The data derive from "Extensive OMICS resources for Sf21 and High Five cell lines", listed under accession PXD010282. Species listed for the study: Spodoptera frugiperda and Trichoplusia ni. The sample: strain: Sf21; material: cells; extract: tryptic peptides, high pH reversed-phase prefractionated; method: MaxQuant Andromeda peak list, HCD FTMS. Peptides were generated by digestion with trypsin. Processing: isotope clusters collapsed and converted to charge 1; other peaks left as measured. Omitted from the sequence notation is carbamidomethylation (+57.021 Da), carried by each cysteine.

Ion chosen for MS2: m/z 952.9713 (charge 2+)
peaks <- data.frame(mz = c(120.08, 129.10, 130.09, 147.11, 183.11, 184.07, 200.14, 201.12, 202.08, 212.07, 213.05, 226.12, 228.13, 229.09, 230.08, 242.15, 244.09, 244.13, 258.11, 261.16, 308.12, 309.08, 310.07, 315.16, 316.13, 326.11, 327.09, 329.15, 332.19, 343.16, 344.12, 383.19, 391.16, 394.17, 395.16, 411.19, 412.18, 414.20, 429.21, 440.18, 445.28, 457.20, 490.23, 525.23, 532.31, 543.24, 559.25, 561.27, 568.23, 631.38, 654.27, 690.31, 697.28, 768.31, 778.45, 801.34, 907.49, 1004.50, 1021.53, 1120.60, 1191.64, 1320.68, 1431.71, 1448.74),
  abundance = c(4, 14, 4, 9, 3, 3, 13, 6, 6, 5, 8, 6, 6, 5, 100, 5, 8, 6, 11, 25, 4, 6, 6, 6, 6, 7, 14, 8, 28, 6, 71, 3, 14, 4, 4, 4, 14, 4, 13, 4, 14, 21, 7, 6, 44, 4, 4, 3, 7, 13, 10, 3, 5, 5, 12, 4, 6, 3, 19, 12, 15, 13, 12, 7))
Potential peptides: {"NDNIQEAVNEFVSLANK": "very strong"}
Calculated mass: 1903.9276 Da; Precursor error: +0.3 ppm; Observed mass: 1903.928 Da; Order not fixed by the main ion series: N1-D2
Ion assignments:
- Imm-F, 120.08
- y1-H2O+, 129.10
- y1-NH3+, 130.09
- y1+, 147.11
- int. SL-H2O, 183.11
- int. NI-CO, 200.14
- int. SL, 201.12
- a2+, 202.08
- b2-H2O+, 212.07
- b2-NH3+, 213.05
- int. NI, 228.13
- b2+, 230.08
- int. IQ, 242.15
- int. NE, 244.09
- y2-NH3+, 244.13
- int. QE, 258.11
- y2+, 261.16
- y3-NH3+, 315.16
- a3+, 316.13
- b3-H2O+, 326.11
- b3-NH3+, 327.09
- int. QEA, 329.15
- y3+, 332.19
- int. DNI, 343.16
- b3+, 344.12
- int. NEF, 391.16
- int. EAVN, 414.20
- a4+, 429.21
- b4-NH3+, 440.18
- y4+, 445.28
- b4+, 457.20
- int. VNEF, 490.23
- y5+, 532.31
- b5-NH3+, 568.23
- y6+, 631.38
- b6-NH3+, 697.28
- b7-NH3+, 768.31
- y7+, 778.45
- y8+, 907.49
- y9-NH3+, 1004.50
- y9+, 1021.53
- y10+, 1120.60
- y11+, 1191.64
- y12+, 1320.68
- y13-NH3+, 1431.71
- y13+, 1448.74